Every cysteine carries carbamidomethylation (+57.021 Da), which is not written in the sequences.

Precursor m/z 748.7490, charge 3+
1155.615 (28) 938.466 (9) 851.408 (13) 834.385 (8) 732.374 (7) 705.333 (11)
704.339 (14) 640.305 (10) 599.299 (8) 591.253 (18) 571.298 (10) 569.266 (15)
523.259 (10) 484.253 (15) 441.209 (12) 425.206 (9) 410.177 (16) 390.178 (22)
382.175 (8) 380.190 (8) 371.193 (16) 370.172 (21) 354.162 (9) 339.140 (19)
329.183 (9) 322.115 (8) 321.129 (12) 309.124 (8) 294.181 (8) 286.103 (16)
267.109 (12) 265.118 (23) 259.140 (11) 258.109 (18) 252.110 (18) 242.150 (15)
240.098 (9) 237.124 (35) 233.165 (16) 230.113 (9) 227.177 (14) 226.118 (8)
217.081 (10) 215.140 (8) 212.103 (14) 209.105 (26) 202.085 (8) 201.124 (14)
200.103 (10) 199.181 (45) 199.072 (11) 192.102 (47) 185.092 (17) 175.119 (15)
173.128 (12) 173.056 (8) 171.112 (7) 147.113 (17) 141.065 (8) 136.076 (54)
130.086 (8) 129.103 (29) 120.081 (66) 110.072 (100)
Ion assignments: 147.113 -> y1 +K, 484.253 -> y4 +HEA, 1155.615 -> y10, 732.374 -> y13++ +GNH, 227.177 -> b2 +IL, 129.103 -> y1-H2O, 130.086 -> y1-NH3, 201.124 -> y2-NH3, 329.183 -> y3-H2O, 199.181 -> a2, 242.150 -> internal-ALG, 371.193 -> internal-LQE, 110.072 -> H immonium, 120.081 -> F immonium
Proposed peptides:
1) ILQEIALGNHPFSQVLHEAK (90%)
Modifications: none
Share of listed intensity explained: 35%
Cleavages seen: 5 of 19
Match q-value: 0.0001
From protein: NADH-ubiquinone oxidoreductase 75 kDa subunit, mitochondrial (NDUFS1, A0ABI7ZB33)
Position in protein: 415-434
Precursor neutral mass: 2243.225 Da
Residues the ladder does not order: Q3-L7, G8-H10, P11-L16, H17-A19
Apparently also in the isolation window: YTPSGQAGAAASESLFISNHAY, 3+, precursor 748.02. Ions: 265.118 -> b2, 390.178 -> y3, 591.253 -> y5, 704.339 -> y6, 851.408 -> y7

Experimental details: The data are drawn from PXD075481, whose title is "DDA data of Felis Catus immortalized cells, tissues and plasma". The sample analysed here came from Felis catus. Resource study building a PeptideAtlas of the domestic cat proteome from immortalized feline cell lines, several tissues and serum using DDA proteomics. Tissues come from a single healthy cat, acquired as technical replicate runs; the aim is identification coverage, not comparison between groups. Sample details: material: brain tissue; health: healthy. The enzyme used for digestion was trypsin. Spectra were acquired by HCD fragmentation; the instrument was Q Exactive HF.